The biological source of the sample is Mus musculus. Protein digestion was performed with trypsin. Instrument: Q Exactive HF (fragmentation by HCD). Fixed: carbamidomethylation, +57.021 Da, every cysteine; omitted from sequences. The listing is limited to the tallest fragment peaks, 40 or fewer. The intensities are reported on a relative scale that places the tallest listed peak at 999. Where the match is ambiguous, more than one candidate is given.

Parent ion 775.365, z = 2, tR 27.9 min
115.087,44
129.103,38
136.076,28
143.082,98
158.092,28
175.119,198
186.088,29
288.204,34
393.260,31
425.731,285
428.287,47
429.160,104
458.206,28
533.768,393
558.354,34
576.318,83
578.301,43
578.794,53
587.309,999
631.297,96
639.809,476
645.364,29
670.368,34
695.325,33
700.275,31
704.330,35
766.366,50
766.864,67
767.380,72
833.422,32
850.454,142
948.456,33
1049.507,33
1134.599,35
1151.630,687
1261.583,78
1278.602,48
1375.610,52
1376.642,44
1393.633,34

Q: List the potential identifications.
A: AAEPDTDYENLRR
Confidence: very high, 99%

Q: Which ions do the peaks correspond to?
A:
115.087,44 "a2"
129.103,38 "?"
136.076,28 "Imm-Y"
143.082,98 "b2"
158.092,28 "y1-17"
175.119,198 "y1"
186.088,29 "?"
288.204,34 "?"
393.260,31 "?"
425.731,285 "y6^2"
428.287,47 "?"
429.160,104 "internal PDTD"
458.206,28 "?"
533.768,393 "y8^2"
558.354,34 "y4"
576.318,83 "?"
578.301,43 "?"
578.794,53 "?"
587.309,999 "?"
631.297,96 "y10-17^2"
639.809,476 "y10^2"
645.364,29 "?"
670.368,34 "y5-17"
695.325,33 "y11-18^2"
700.275,31 "b7"
704.330,35 "y11^2"
766.366,50 "precursor-18^2"
766.864,67 "precursor-18^2 13C"
767.380,72 "?"
833.422,32 "y6-17"
850.454,142 "y6"
948.456,33 "y7-17"
1049.507,33 "y8-17"
1134.599,35 "?"
1151.630,687 "?"
1261.583,78 "y10-17"
1278.602,48 "y10"
1375.610,52 "b12"
1376.642,44 "?"
1393.633,34 "?"

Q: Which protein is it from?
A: Ryanodine receptor 1 (Ryr1, E9PZQ0), residues 1326 to 1338.